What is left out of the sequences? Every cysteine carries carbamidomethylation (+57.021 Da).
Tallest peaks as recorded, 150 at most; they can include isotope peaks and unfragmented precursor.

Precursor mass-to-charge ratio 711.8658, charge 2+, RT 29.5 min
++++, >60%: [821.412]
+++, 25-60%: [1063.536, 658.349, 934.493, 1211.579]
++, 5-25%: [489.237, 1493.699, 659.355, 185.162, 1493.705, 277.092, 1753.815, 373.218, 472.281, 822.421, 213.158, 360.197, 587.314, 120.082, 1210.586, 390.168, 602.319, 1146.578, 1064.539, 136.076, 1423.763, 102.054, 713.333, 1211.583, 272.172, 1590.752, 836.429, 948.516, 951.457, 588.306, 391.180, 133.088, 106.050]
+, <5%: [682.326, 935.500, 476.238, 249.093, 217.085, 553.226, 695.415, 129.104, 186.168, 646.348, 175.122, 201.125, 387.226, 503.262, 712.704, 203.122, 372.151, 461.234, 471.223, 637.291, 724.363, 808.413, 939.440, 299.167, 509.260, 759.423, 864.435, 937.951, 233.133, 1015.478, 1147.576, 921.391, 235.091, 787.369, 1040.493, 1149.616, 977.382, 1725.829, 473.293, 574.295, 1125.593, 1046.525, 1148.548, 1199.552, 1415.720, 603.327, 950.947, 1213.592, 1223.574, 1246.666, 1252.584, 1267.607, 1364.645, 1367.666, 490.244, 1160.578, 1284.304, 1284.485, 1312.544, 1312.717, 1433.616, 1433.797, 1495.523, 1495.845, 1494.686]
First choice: IVM[Oxidation]ELYADVTPR
Confidence: 0.99
PTMs: oxidation on M3
Monoisotopic mass: 1421.7225 Da
Error: -3.8 ppm
Bonds covered: 10 of 11
Order not shown by the fragments: I1-V2
Fragment matches: {"175.122": "y1", "272.172": "y2", "373.218": "y3", "472.281": "y4", "587.314": "y5", "658.349": "y6", "821.412": "y7", "934.493": "y8", "1063.536": "y9", "1210.586": "y10", "213.158": "b2", "360.197": "b3", "489.237": "b4", "602.319": "b5", "836.429": "b7", "951.457": "b8", "1046.525": "y9-NH3", "1146.578": "y10-CH4SO", "471.223": "b4-H2O", "185.162": "a2", "201.125": "VT internal", "390.168": "M[Oxidation]EL internal", "102.054": "imm(E)", "136.076": "imm(Y)", "186.168": "a2 iso1", "490.244": "b4 iso1", "603.327": "b5 iso1", "659.355": "y6 iso1", "822.421": "y7 iso1", "935.500": "y8 iso1", "1064.539": "y9 iso1", "1147.576": "y10-CH4SO iso1", "1211.583": "y10 iso1"}

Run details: Taxonomy: Cucumis melo var. momordica. The sample was digested using trypsin. Run on TripleTOF 5600.